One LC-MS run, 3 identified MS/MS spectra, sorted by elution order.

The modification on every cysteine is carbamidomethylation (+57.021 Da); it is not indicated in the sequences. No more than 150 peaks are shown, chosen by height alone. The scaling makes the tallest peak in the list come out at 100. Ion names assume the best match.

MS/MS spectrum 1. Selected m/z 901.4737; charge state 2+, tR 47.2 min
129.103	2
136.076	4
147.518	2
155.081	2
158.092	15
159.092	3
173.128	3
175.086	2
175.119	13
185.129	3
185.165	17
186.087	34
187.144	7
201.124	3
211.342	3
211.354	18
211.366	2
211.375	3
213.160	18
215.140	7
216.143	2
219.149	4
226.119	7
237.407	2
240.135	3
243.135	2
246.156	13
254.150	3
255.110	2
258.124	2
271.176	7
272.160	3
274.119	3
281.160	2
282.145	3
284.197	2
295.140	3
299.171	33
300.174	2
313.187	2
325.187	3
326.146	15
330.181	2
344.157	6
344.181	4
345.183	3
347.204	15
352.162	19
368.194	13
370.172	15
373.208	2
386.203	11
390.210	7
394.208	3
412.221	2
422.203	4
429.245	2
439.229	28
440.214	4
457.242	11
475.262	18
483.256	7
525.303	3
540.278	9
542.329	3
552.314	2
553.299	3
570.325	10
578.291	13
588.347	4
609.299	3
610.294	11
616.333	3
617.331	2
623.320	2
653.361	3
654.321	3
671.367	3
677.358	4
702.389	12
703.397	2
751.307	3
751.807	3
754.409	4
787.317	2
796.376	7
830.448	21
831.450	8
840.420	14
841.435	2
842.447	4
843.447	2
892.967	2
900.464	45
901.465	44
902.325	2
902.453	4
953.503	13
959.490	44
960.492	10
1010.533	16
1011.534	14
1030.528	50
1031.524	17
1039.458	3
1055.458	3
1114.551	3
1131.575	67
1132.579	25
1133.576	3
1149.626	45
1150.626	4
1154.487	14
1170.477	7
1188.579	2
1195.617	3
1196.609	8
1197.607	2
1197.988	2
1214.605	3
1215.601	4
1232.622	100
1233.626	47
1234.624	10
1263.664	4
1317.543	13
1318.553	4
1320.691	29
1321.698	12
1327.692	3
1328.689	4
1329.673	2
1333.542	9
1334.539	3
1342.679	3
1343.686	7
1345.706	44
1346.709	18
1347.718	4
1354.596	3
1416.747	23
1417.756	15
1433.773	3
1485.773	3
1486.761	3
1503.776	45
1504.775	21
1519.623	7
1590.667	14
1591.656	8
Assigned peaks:
| m/z | ion |
|---|---|
| 175.119 | y1+ +R |
| 246.156 | y2+ +A |
| 347.204 | y3+ +T |
| 475.262 | y4+ +Q |
| 588.347 | y5+ +I |
| 702.389 | y6+ +N |
| 830.448 | y7+ +Q |
| 959.490 | y8+ +E |
| 1030.528 | y9+ +A |
| 1131.575 | y10+ +T |
| 1232.622 | y11+ +T |
| 1345.706 | y12+ +L |
| 1416.747 | y13+ +A |
| 1503.776 | y14+ +S |
| 186.087 | b2+ +NA |
| 299.171 | b3+ +L |
| 386.203 | b4+ +S |
| 457.242 | b5+ +A |
| 570.325 | b6+ +L |
| 671.367 | b7+ +T |
| 1214.605 | b12+ |
| 1327.692 | b13+ +I |
| 330.181 | y3-NH3+ |
| 1114.551 | y10-NH3+ |
| 1215.601 | y11-NH3+ |
| 1328.689 | y12-NH3+ |
| 1485.773 | y14-H2O+ |
| 281.160 | b3-H2O+ |
| 282.145 | b3-NH3+ |
| 368.194 | b4-H2O+ |
| 439.229 | b5-H2O+ |
| 440.214 | b5-NH3+ |
| 552.314 | b6-H2O+ |
| 553.299 | b6-NH3+ |
| 653.361 | b7-H2O+ |
| 754.409 | b8-H2O+ |
| 158.092 | a2+ |
| 271.176 | a3+ |
| 429.245 | a5+ |
| 542.329 | a6+ |
| 892.967 | precursor-NH3++ |
| 173.128 | int(LS-CO) |
| 185.129 | int(AL) |
| 187.144 | int(LT-CO) |
| 201.124 | int(LS) |
| 215.140 | int(LT) |
| 254.150 | int(ALS-H2O) |
| 272.160 | int(ALS) |
| 373.208 | int(SALT) |
| 216.143 | int(LT) isotope |
| 300.174 | b3+ isotope |
| 703.397 | y6+ isotope |
| 831.450 | y7+ isotope |
| 960.492 | y8+ isotope |
| 1031.524 | y9+ isotope |
| 1132.579 | y10+ isotope |
| 1133.576 | y10+ 2nd isotope |
| 1233.626 | y11+ isotope |
| 1234.624 | y11+ 2nd isotope |
| 1346.709 | y12+ isotope |
| 1347.718 | y12+ 2nd isotope |
| 1417.756 | y13+ isotope |
| 1504.775 | y14+ isotope |
Candidates:
1. NALSALTTAEQNIQTAR - 99%
Calculated mass: 1800.9330 Da
Precursor mass error: -0.1 ppm
Bonds covered: 15 of 16
Species: Synechocystis sp.
Order not shown by the fragments: N1-A2

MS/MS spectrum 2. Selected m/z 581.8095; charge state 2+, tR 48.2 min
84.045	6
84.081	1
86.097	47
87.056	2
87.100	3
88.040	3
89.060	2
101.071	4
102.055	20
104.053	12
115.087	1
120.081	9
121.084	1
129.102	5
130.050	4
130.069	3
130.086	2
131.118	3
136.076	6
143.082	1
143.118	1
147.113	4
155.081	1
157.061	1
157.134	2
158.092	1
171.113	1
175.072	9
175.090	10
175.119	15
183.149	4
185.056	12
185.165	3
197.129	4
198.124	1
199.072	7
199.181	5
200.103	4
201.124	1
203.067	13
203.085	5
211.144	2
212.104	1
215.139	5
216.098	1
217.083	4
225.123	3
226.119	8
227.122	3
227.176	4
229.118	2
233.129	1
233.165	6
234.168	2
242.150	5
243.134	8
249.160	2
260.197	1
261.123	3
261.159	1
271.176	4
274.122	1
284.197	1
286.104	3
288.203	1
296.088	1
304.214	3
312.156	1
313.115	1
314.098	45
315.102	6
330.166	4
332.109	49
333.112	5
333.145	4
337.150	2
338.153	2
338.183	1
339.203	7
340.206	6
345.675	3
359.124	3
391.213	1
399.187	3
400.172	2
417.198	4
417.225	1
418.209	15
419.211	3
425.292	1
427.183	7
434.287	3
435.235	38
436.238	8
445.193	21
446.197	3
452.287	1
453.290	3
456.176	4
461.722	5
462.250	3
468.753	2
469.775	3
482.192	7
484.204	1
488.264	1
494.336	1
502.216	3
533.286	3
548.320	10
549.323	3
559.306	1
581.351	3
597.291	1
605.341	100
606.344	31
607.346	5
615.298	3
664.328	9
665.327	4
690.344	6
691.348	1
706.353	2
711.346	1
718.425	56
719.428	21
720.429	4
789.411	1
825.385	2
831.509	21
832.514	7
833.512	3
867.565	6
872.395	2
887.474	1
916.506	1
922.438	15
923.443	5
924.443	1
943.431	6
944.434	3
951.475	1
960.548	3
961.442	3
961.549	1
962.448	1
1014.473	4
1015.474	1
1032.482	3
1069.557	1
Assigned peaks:
| m/z | ion |
|---|---|
| 175.119 | y1+ +R |
| 338.183 | y2+ +Y |
| 435.235 | y3+ +P |
| 548.320 | y4+ +I |
| 605.341 | y5+ +G |
| 718.425 | y6+ +I |
| 831.509 | y7+ +L |
| 960.548 | y8+ +E |
| 203.067 | b2+ +DS |
| 332.109 | b3+ +E |
| 445.193 | b4+ +L |
| 615.298 | b6+ +IG |
| 158.092 | y1-NH3+ |
| 417.225 | y3-H2O+ |
| 418.209 | y3-NH3+ |
| 185.056 | b2-H2O+ |
| 314.098 | b3-H2O+ |
| 427.183 | b4-H2O+ |
| 597.291 | b6-H2O+ |
| 88.040 | a1+ |
| 175.072 | a2+ |
| 417.198 | a4+ |
| 143.118 | int(IG-CO) |
| 171.113 | int(IG) |
| 183.149 | int(IP-CO) |
| 199.072 | int(SE-H2O) |
| 199.181 | int(LI-CO) |
| 211.144 | int(IP) |
| 215.139 | int(EL-CO) |
| 217.083 | int(SE) |
| 225.123 | int(EL-H2O) |
| 227.176 | int(LI) |
| 233.129 | int(PY-CO) |
| 243.134 | int(EL) |
| 261.123 | int(PY) |
| 284.197 | int(LIG) |
| 312.156 | int(SEL-H2O) |
| 330.166 | int(SEL) |
| 84.045 | imm E-H2O |
| 86.097 | imm L/I |
| 102.055 | imm E |
| 136.076 | imm Y |
| 87.100 | imm L/I isotope |
| 315.102 | b3-H2O+ isotope |
| 333.112 | b3+ isotope |
| 419.211 | y3-NH3+ isotope |
| 436.238 | y3+ isotope |
| 446.197 | b4+ isotope |
| 549.323 | y4+ isotope |
| 606.344 | y5+ isotope |
| 607.346 | y5+ 2nd isotope |
| 719.428 | y6+ isotope |
| 720.429 | y6+ 2nd isotope |
| 832.514 | y7+ isotope |
| 833.512 | y7+ 2nd isotope |
| 961.549 | y8+ isotope |
Candidates:
1. DSELIGIPYR - 99%
Calculated mass: 1161.6030 Da
Precursor mass error: +1.3 ppm
Bonds covered: 8 of 9
Species: Synechocystis sp.
Order not shown by the fragments: D1-S2

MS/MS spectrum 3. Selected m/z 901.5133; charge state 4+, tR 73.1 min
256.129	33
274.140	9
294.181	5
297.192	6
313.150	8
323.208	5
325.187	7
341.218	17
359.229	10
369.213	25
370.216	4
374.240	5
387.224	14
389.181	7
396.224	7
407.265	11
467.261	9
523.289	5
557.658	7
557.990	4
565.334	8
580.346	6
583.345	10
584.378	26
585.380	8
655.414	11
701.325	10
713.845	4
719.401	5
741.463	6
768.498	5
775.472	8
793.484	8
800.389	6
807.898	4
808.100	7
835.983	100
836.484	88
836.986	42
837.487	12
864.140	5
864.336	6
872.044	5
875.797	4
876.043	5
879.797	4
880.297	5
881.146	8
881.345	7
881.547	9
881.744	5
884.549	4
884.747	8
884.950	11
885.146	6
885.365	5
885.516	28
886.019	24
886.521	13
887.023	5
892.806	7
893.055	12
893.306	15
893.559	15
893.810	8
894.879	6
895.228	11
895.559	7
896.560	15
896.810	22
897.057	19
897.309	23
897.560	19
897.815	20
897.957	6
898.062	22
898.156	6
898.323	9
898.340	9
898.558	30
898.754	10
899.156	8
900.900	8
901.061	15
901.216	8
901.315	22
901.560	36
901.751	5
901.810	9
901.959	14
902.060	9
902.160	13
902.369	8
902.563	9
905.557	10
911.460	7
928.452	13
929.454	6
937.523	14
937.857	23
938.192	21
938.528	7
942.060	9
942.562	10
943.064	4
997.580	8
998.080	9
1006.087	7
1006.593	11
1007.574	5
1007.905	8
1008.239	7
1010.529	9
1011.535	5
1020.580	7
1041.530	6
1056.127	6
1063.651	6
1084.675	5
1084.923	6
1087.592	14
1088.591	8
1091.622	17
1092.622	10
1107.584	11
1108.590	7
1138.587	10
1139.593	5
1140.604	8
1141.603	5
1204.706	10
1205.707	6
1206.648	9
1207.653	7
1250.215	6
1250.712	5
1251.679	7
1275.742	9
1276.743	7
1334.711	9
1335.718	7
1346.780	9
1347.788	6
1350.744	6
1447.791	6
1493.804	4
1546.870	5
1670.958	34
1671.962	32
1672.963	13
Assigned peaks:
| m/z | ion |
|---|---|
| 374.240 | y4+ |
| 584.378 | y6+ +PL |
| 655.414 | y7+ +A |
| 768.498 | y8+ +L |
| 905.557 | y9+ +H |
| 1020.580 | y10+ +D |
| 1091.622 | y11+ +A |
| 1204.706 | y12+ +I |
| 1275.742 | y13+ +A |
| 1346.780 | y14+ +A |
| 1670.958 | y18+ |
| 835.983 | y18++ |
| 557.658 | y18+++ |
| 885.516 | y19++ +V |
| 942.060 | y20++ +I |
| 1006.087 | y21++ +Q |
| 937.523 | y28+++ |
| 1007.574 | y30+++ +PL |
| 274.140 | b3+ +ATT |
| 387.224 | b4+ +I |
| 583.345 | b6+ +PV |
| 793.484 | b8+ +PL |
| 1493.804 | b14+ |
| 997.580 | y21-NH3++ |
| 256.129 | b3-H2O+ |
| 369.213 | b4-H2O+ |
| 565.334 | b6-H2O+ |
| 775.472 | b8-H2O+ |
| 359.229 | a4+ |
| 294.181 | int(PVP) |
| 313.150 | int(PQS) |
| 325.187 | int(PGGL) |
| 341.218 | int(VQI) |
| 389.181 | int(PYQ) |
| 396.224 | int(PGGLA) |
| 407.265 | int(IPVP) |
| 467.261 | int(PGGLAA) |
| 523.289 | int(PLPQS) |
| 701.325 | int(PQSPYQ) |
| 370.216 | b4-H2O+ isotope |
| 557.990 | y18+++ isotope |
| 585.380 | y6+ isotope |
| 836.484 | y18++ isotope |
| 836.986 | y18++ 2nd isotope |
| 837.487 | y18++ 3rd isotope |
| 886.019 | y19++ isotope |
| 886.521 | y19++ 2nd isotope |
| 887.023 | y19++ 3rd isotope |
| 937.857 | y28+++ isotope |
| 938.192 | y28+++ 2nd isotope |
| 938.528 | y28+++ 3rd isotope |
| 942.562 | y20++ isotope |
| 943.064 | y20++ 2nd isotope |
| 998.080 | y21-NH3++ isotope |
| 1006.593 | y21++ isotope |
| 1007.905 | y30+++ isotope |
| 1008.239 | y30+++ 2nd isotope |
| 1092.622 | y11+ isotope |
| 1205.707 | y12+ isotope |
| 1276.743 | y13+ isotope |
| 1347.788 | y14+ isotope |
| 1671.962 | y18+ isotope |
| 1672.963 | y18+ 2nd isotope |
Candidates:
1. ATTIPVPLPQSPYQVQIVPGGLAAIADHLAPLGLGK - 99%
Calculated mass: 3602.0236 Da
Precursor mass error: +0.1 ppm
Bonds covered: 19 of 35
Species: Synechocystis sp.
Order not shown by the fragments: A1-T3, P5-V6, P7-L8, P9-Q14, P19-L22, P31-L32, G33-K36

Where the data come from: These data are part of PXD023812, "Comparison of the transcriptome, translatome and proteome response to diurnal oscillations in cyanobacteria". Species: Synechocystis sp. PCC 6803 substr. GT-I. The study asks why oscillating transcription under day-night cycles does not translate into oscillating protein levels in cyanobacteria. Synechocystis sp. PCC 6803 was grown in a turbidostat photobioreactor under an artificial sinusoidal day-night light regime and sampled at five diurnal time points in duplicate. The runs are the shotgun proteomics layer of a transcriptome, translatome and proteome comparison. The sample: strain: PCC 6803 substrain GT-I; material: cells; medium: BG-11; setting: turbidostat photobioreactor, artificial day-night light regime, 7% CO2. For digestion, trypsin was used. Measured on Q Exactive HF (HCD).